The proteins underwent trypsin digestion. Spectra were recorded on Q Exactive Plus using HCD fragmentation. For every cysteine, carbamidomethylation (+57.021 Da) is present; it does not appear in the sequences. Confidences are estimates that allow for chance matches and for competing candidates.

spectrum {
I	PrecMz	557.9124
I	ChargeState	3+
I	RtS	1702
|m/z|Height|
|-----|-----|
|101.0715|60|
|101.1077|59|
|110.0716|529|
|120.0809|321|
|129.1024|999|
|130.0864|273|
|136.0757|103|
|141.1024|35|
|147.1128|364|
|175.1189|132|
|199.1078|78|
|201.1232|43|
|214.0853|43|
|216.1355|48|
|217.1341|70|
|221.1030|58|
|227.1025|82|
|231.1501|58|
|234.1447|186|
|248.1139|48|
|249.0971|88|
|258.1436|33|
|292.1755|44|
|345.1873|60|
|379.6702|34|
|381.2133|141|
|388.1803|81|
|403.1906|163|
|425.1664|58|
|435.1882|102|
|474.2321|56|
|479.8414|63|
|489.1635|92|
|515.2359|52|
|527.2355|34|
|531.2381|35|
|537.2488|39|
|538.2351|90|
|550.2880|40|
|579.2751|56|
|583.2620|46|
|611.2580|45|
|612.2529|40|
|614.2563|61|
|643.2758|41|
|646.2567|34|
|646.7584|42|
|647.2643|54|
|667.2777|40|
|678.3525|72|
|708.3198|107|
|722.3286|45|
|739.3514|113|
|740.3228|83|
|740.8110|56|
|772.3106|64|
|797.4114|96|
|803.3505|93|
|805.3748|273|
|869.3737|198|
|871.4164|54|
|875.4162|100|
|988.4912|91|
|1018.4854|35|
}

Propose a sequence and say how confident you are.
KFM[Oxidation]DQHPEM[Oxidation]DFSK
Chance of being right: 0.99

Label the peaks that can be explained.
* 147.1128 = y1
* 234.1447 = y2
* 381.2133 = y3
* 643.2758 = y5
* 772.3106 = y6
* 869.3737 = y7
* 435.1882 = y7++
* 538.2351 = b4
* 803.3505 = b6
* 646.2567 = b10++
* 129.1024 = y1-H2O
* 130.0864 = y1-NH3
* 216.1355 = y2-H2O
* 579.2751 = y5-CH4SO
* 708.3198 = y6-CH4SO
* 805.3748 = y7-CH4SO
* 403.1906 = y7-CH4SO++
* 474.2321 = b4-CH4SO
* 739.3514 = b6-CH4SO
* 101.1077 = a1
* 489.1635 = int PEM[Oxidation]D
* 101.0715 = imm. Q
* 110.0716 = imm. H
* 120.0809 = imm. F
* 646.7584 = b10++ isotope
* 647.2643 = b10++ 2nd isotope

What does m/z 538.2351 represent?
The peak at m/z 538.2351 comes from b4, that is, the first 4 residues (KFMD), charge 1+.